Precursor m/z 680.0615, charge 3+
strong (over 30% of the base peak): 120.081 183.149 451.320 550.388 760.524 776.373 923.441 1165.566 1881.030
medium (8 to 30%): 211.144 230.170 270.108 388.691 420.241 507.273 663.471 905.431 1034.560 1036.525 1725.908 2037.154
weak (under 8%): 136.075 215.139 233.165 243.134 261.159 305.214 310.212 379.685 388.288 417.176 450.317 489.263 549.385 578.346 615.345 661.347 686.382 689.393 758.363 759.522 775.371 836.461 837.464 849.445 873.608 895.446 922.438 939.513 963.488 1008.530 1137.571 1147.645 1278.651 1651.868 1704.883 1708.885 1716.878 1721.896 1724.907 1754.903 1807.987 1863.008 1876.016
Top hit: [+304.2071]-DSPGDFLELPIVK[+304.2071] (prob. 0.99)
Calculated monoisotopic mass: 2037.1643 Da | Mass error: -0.8 ppm | Share of listed intensity explained: 76% | Bond coverage: 11 of 12
Labelled peaks: 120.081: imm. F, 183.149: internal LP-CO, 211.144: internal LP, 215.139: internal LE-CO, 233.165: internal FL-CO, 243.134: internal LE, 261.159: internal FL, 270.108: internal PGD, 305.214: tag ion, 310.212: internal PIV, 417.176: internal PGDF, 420.241: b1, 451.320: y1, 489.263: b2-H2O, 507.273: b2, 550.388: y2, 661.347: b4, 663.471: y3, 758.363: b5-H2O, 760.524: y4, 776.373: b5, 873.608: y5, 895.446: a6, 905.431: b6-H2O, 923.441: b6, 1008.530: a7, 1036.525: b7, 1137.571: a8, 1165.566: b8, 1278.651: b9

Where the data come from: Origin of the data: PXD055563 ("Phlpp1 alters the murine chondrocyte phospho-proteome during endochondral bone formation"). The specimen is from Mus musculus. Experimental condition: material: chondrocytes; extract: total protein (unenriched); fraction: 04. The proteins were cleaved with trypsin. Tandem mass spectra were obtained on Orbitrap Fusion Lumos.